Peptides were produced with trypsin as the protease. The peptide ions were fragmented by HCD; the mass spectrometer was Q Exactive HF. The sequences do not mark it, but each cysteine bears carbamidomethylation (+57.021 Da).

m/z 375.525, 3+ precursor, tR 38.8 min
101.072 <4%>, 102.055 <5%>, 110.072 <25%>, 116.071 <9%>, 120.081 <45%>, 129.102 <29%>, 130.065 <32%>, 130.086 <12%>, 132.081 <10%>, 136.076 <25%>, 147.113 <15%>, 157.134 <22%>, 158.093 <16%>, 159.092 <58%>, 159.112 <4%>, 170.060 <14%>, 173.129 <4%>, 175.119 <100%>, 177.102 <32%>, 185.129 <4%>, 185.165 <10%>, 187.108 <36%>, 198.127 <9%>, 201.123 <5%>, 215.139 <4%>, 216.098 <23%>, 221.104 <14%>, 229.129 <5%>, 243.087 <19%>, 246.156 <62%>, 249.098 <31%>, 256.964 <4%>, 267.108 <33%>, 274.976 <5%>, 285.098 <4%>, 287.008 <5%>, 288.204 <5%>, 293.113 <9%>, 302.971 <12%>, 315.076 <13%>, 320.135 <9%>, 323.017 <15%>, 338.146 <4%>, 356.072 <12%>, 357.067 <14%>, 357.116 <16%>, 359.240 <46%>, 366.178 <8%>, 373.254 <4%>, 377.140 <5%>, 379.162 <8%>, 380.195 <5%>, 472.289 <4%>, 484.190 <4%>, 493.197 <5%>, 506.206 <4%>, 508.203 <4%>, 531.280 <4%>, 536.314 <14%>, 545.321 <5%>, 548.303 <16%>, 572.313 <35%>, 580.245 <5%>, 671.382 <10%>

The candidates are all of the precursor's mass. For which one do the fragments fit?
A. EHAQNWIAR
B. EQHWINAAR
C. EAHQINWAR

Option A.

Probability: 0.99
Peak annotations: 101.072 (imm Q), 102.055 (a1), 110.072 (imm H), 158.093 (y1-NH3), 159.092 (imm W), 175.119 (y1), 229.129 (y2-NH3), 246.156 (y2), 249.098 (b2-H2O), 267.108 (b2), 320.135 (b3-H2O), 338.146 (b3), 359.240 (y3), 545.321 (y4), 580.245 (b5)